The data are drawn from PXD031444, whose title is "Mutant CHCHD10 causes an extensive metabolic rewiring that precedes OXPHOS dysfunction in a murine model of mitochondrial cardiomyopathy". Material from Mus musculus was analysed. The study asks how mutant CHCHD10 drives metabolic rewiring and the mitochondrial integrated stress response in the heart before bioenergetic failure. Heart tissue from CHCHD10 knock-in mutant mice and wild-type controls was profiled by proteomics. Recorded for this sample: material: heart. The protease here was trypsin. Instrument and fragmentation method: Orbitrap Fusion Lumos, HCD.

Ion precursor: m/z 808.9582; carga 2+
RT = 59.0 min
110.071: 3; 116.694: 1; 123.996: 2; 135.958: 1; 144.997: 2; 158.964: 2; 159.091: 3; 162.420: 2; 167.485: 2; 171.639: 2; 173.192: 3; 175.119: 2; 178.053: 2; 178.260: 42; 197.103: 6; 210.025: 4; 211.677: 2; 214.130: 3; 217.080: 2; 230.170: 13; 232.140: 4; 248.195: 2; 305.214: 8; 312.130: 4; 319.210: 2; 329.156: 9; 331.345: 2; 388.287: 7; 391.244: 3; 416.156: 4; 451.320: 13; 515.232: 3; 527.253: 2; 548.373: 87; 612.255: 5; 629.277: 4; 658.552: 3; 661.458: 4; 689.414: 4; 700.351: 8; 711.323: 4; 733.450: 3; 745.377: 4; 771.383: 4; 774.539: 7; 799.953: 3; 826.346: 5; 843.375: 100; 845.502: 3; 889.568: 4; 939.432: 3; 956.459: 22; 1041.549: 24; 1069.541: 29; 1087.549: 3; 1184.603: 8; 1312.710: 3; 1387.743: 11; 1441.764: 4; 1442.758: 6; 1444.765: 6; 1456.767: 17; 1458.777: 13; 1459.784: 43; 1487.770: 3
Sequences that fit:
1. GRDWNVDLIPK(tmtpro) (confidence 99%)
Elemental formula: C67[13C]7H118N18[15N]2O20; Monoisotopic mass: 1615.9007 Da; Backbone bonds with an ion: 9 of 10; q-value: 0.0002; Measured neutral mass: 1615.902 Da; Residues whose order the peaks leave open: G1-R2
Assignments: 451.32: y1; 548.37: y2; 661.46: y3; 774.54: y4; 889.57: y5; 214.13: b2; 329.16: b3; 515.23: b4; 629.28: b5; 843.38: b7; 956.46: b8; 1069.54: b9; 197.10: b2-NH3; 312.13: b3-NH3; 612.26: b5-NH3; 711.32: b6-NH3; 826.35: b7-NH3; 939.43: b8-NH3; 1041.55: a9; 799.95: precursor-H2O^2+; 416.16: int. DWN; 159.09: immonium W; 305.21: whole tag